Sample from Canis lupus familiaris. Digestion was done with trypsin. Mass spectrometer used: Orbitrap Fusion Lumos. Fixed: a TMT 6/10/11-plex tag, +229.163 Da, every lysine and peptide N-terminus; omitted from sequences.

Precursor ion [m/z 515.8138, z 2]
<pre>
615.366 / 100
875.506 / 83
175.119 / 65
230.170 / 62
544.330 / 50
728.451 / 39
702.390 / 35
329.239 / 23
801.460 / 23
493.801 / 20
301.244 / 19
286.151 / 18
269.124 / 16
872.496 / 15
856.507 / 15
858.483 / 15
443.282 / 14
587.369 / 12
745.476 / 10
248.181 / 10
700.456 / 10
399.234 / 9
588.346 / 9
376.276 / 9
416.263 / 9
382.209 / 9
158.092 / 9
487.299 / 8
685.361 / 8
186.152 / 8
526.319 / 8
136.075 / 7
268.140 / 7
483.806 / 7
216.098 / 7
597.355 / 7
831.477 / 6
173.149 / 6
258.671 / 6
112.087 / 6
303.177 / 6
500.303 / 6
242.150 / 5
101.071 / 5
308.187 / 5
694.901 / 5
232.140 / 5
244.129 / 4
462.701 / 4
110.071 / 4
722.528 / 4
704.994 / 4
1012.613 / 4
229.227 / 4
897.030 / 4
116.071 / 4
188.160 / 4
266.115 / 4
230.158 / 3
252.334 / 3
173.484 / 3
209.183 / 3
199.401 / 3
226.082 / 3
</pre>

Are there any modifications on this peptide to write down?
No.

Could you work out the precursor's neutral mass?
From (m/z − 1.00728) × 2 we get 1029.613 Da.

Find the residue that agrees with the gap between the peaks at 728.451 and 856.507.
Gap 128.056: glutamine (Q), residue mass 128.059.

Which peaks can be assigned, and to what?
| m/z | ion |
|---|---|
| 615.366 | b4 |
| 175.119 | y1 |
| 230.170 | cleaved tag |
| 544.330 | b3 |
| 728.451 | b5 |
| 702.390 | y6 |
| 329.239 | b1 |
| 301.244 | a1 |
| 286.151 | y2-NH3 |
| 856.507 | b6 |
| 443.282 | b2 |
| 587.369 | a4 |
| 700.456 | a5 |
| 399.234 | y3-NH3 |
| 588.346 | y5 |
| 416.263 | y3 |
| 158.092 | y1-NH3 |
| 487.299 | y4 |
| 685.361 | y6-NH3 |
| 526.319 | b3-H2O |
| 216.098 | int. NT |
| 597.355 | b4-H2O |
| 112.087 | imm(R-NH3) |
| 303.177 | y2 |
| 242.150 | int. LQ |
| 101.071 | imm(Q) |

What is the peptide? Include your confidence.
- VNTALQR: high

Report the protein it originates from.
ITPR interacting domain containing 2 (ITPRID2, A0A8C0TE66), residues 1245 to 1251 (shared; other genes: 3).

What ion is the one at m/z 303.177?
Peak m/z 303.177 -> y2: the last 2 residues (QR), charge 1+.

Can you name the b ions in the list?
b1, b2, b3, b4, b5 and b6.